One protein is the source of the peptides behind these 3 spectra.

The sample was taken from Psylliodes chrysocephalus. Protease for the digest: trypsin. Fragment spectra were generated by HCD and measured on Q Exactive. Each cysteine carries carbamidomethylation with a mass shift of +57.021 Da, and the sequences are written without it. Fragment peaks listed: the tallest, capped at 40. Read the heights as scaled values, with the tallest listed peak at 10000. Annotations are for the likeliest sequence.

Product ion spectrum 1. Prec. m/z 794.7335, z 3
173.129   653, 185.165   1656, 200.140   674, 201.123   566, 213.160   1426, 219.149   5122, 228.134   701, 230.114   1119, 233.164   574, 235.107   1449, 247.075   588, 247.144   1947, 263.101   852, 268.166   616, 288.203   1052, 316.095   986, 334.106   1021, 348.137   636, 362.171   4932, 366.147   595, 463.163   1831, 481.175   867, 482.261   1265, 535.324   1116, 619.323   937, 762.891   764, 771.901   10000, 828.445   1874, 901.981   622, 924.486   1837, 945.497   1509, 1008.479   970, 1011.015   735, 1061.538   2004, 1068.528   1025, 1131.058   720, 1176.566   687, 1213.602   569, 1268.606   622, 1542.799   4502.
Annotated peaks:
y4+	535.324
y4++	268.166
y7+	924.486
y8+	1061.538
y9+	1176.566
y13+	1542.799
y13++	771.901
y14++	828.445
y15++	901.981
y16++	945.497
y17++	1011.015
y18++	1068.528
b2+	247.144
b3+	362.171
y13-H2O++	762.891
a2+	219.149
internal-LV-CO	185.165
internal-LV	213.160
internal-SF	235.107
internal-DM	247.075
internal-FD	263.101
internal-DMS-H2O	316.095
internal-DMS	334.106
internal-MSF-H2O	348.137
internal-MSF	366.147
internal-FDMS	481.175
internal-PGLVD	482.261
internal-PGLVDH	619.323
Likeliest peptide: VFDMSFIPGLVDHPEYPYKK
Assignment confidence: high
Runners-up: none

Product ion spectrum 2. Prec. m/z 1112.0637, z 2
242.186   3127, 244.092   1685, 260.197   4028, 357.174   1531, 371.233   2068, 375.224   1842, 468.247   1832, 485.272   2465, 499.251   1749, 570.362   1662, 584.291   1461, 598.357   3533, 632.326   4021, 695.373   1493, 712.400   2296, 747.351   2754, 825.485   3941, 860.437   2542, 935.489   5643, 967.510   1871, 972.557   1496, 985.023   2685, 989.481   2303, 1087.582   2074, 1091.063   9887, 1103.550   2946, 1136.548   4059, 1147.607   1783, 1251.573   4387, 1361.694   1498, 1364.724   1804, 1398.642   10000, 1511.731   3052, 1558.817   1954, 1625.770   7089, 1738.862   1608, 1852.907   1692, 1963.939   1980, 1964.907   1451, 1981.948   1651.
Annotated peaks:
y2+	260.197
y3+	375.224
y5+	632.326
y6+	747.351
y7+	860.437
y8+	989.481
y9+	1136.548
y10+	1251.573
y11+	1398.642
y12+	1511.731
y13+	1625.770
y14+	1738.862
y15+	1852.907
y16+	1981.948
b2+	242.186
b3+	371.233
b4+	485.272
b5+	598.357
b6+	712.400
b7+	825.485
b8+	972.557
b9+	1087.582
b16+	1963.939
y16-NH3+	1964.907
b4-NH3+	468.247
b6-NH3+	695.373
a5+	570.362
precursor-NH3++	1103.550
internal-EN	244.092
internal-ENI	357.174
Likeliest peptide: LKENINIFDFELDQEDIK
Assignment confidence: high
Runners-up: none
Likely interfering peptide: GALEGALGGQWIPDVPVDGHGAGVIGGGIVGHGSAR, charge 3, m/z 1111.91; its peaks: b6+ 499.251, y6+ 584.291, y11+ 967.510, y18+ 1558.817

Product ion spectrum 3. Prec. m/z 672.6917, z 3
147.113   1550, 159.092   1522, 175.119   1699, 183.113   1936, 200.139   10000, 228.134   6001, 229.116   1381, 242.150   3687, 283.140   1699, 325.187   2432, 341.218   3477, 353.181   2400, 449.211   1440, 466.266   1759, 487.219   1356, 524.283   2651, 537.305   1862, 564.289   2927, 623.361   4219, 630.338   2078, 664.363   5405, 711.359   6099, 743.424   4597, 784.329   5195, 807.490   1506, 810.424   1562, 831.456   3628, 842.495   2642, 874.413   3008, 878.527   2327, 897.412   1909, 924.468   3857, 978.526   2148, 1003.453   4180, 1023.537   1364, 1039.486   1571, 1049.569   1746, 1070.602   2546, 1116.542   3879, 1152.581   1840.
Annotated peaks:
y1+	175.119
y4+	564.289
y5+	711.359
y6+	810.424
y7+	924.468
y8+	1023.537
y9+	1152.581
b2+	242.150
b5+	524.283
internal-PAN	283.140
internal-LQV	341.218
Likeliest peptide: IQPANLQVEVNVFFQNR
Assignment confidence: high
Runners-up: none

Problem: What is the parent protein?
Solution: NADP-dependent oxidoreductase domain-containing protein (PSYICH_LOCUS6435, A0A9P0CMC3).

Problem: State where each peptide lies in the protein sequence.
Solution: IQPANLQVEVNVFFQNR (167-183), LKENINIFDFELDQEDIK (259-276), VFDMSFIPGLVDHPEYPYKK (289-308).

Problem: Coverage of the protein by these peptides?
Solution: 55 of 308 residues covered (18%).